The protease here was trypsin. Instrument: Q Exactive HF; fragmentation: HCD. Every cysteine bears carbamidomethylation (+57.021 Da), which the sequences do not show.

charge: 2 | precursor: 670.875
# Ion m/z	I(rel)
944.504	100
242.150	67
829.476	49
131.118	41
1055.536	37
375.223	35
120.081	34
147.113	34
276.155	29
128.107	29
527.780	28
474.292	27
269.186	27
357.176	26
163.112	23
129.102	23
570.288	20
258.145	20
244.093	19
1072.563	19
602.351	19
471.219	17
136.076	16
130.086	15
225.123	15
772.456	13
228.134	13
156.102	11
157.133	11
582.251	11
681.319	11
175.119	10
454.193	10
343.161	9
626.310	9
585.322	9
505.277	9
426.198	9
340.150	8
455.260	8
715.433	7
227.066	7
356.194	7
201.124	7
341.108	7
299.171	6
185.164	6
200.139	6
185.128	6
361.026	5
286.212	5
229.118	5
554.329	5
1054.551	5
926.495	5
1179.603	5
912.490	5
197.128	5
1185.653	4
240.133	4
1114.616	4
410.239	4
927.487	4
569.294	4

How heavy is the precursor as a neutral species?
Multiplying (m/z − 1.00728) by 2 gives a neutral mass of 1339.735 Da.

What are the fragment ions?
{"a1+": 128.107, "y1-H2O+": 129.102, "y1-NH3+": 130.086, "y1+": 147.113, "b1+": 156.102, "int. QV-CO": 200.139, "int. VE-CO": 201.124, "int. QV": 228.134, "int. VE": 229.118, "int. LQ": 242.150, "int. QD": 244.093, "y2-H2O+": 258.145, "b2+": 269.186, "y2+": 276.155, "int. GLQ": 299.171, "int. DGGL": 343.161, "int. GGLQ": 356.194, "int. LQD": 357.176, "y3+": 375.223, "y4+": 474.292, "y10-H2O++": 527.780, "b5+": 569.294, "y5-NH3+": 585.322, "y5+": 602.351, "b6+": 626.310, "y6+": 715.433, "y7+": 772.456, "y8+": 829.476, "y9-H2O+": 926.495, "y9+": 944.504, "y10-H2O+": 1054.551, "y10-NH3+": 1055.536, "y10+": 1072.563, "y11+": 1185.653}

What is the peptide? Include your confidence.
[Acetyl]-ILQDGGLQVVEK
Confidence in the match: 85%
Other possibilities: none

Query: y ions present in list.
y1, y2, y3, y4, y5, y6, y7, y8, y9, y10 and y11.

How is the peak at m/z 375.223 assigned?
For m/z 375.223, the assignment is y3+: the last 3 residues (VEK), charge 1+.

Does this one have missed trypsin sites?
None present.